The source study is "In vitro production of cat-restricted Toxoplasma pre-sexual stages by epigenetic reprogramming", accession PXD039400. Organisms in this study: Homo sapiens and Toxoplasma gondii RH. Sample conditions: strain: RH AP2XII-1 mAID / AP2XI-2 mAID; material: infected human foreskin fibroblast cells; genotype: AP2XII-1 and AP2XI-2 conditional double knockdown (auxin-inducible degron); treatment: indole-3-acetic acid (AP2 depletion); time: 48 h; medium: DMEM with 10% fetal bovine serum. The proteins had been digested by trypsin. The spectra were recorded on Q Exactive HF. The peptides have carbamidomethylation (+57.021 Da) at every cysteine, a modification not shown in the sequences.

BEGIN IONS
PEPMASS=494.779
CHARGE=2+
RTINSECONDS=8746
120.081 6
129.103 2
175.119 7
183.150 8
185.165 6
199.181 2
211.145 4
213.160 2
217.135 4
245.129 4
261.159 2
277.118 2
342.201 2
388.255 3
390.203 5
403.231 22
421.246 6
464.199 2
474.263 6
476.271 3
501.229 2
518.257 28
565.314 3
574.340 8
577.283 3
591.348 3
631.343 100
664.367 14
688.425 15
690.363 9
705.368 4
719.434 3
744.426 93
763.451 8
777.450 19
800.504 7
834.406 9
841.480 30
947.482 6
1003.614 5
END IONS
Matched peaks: 175.119 y1, 403.231 y3, 518.257 y4, 631.343 y5, 744.426 y6, 841.480 y7, 421.246 y7 2+, 245.129 b2, 501.229 y4-NH3, 217.135 a2, 183.150 int PI-CO, 211.145 int PI, 342.201 int IID, 120.081 Imm-F
Match: FPIIDLDR (99%)
PTMs: none
Intensity explained: 68%
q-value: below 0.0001
Precursor neutral mass: 987.543 Da
Residues whose order the peaks leave open: L6-D7